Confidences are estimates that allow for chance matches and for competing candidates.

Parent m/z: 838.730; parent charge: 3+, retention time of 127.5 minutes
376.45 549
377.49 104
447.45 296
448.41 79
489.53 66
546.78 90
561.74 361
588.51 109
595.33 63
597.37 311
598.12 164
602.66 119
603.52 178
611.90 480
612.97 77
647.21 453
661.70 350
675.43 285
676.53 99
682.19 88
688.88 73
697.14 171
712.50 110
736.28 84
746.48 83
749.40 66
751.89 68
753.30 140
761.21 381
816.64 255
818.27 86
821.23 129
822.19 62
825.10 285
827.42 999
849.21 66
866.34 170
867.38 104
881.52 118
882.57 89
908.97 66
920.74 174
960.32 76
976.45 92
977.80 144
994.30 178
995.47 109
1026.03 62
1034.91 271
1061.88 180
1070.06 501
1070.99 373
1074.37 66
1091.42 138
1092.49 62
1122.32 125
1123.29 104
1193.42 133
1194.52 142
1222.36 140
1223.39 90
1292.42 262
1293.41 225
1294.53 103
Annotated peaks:
y1 +K[TMT6plex]	376.45
y2 +A	447.45
y4 +NN	675.43
y5 +A	746.48
y7 +DD	976.45
y8 +D	1091.42
y9 +M	1222.36
y9(2+)	611.90
y10(2+) +V	661.70
y11(2+) +A	697.14
y12(2+) +Q	761.21
y13(2+) +Q	825.10
y14(2+) +L	881.52
b5	682.19
b6 +A	753.30
b7 +L	866.34
b8 +Q	994.30
b10(2+) +QA	597.37
b11(2+) +V	647.21
b12(2+) +M	712.50
b14(2+) +DD	827.42
b16(2+) +DA	920.74
b17(2+) +N	977.80
b18(2+) +N	1034.91
b19(2+) +A	1070.06
y12-H2O(2+)	751.89
b6-NH3	736.28
b10-H2O(2+)	588.51
b9(2+) or y3	561.74
b10 or y19(2+)	1193.42
y1 13C	377.49
y2 13C	448.41
y4 13C	676.53
b7 13C	867.38
b8 13C	995.47
y8 13C	1092.49
y9 13C	1223.39
Leading candidate: QFYDQALQQAVMDDDANNAK[TMT6plex]
Reliability: 0.99
Mods: a TMT 6/10/11-plex tag on K20; Theoretical neutral mass: 2513.1696 Da; Bonds covered: 15 of 19; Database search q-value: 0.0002; Source protein: CD81 antigen (Cd81, P35762); Species: Mus musculus; Order not fixed by the main ion series: Q1-Q5

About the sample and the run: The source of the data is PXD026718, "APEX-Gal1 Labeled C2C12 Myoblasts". Sample source (organism): Mus musculus. The peptides come from proteins digested with trypsin. Instrument: Orbitrap Fusion, CID. Expect fragment mass errors of up to 0.5 m/z.